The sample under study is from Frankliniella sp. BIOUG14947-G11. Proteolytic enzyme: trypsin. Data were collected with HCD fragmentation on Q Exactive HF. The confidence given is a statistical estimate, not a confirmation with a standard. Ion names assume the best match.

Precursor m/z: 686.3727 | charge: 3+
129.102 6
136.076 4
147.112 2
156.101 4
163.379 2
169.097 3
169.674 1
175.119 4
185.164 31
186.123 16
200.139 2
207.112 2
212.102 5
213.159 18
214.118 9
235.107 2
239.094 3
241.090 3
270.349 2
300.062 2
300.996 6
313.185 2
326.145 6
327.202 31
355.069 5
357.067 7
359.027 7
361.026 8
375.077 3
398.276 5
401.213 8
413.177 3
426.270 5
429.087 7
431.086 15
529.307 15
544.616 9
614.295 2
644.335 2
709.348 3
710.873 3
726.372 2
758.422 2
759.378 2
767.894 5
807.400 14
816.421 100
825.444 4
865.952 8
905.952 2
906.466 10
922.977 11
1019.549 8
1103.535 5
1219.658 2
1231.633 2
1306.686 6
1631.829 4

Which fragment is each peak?
136.076 imm Y
175.119 y1
185.164 a2
186.123 internal VN-CO
212.102 internal PN
213.159 b2
214.118 internal VN
313.185 internal VNV
326.145 internal PNN
327.202 b3
398.276 a4
401.213 y3
413.177 internal PNNS
426.270 b4
529.307 y4
644.335 y5
710.873 y11^2+
726.372 internal PNNSK(+72.02)L
759.378 y12-NH3^2+
767.894 y12^2+
807.400 y6
816.421 y13^2+
865.952 y14^2+
906.466 y7
922.977 y15^2+
1019.549 y8
1219.658 y9
1306.686 y10
1631.829 y13

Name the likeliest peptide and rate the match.
IVNVPNNSK(+72.02)LVYDKPER
Estimated probability: 90%
Alternative assignments: nothing close

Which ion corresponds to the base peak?
m/z 816.421 is due to y13^2+, that is, the last 13 residues (PNNSKLVYDKPER), charge 2+.

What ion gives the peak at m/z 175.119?
m/z 175.119 is y1: the last residue (R), charge 1+.

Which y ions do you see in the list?
y1, y3, y4, y5, y6, y7, y8, y9, y10, y11, y12, y13, y14 and y15.

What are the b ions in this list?
b2, b3 and b4.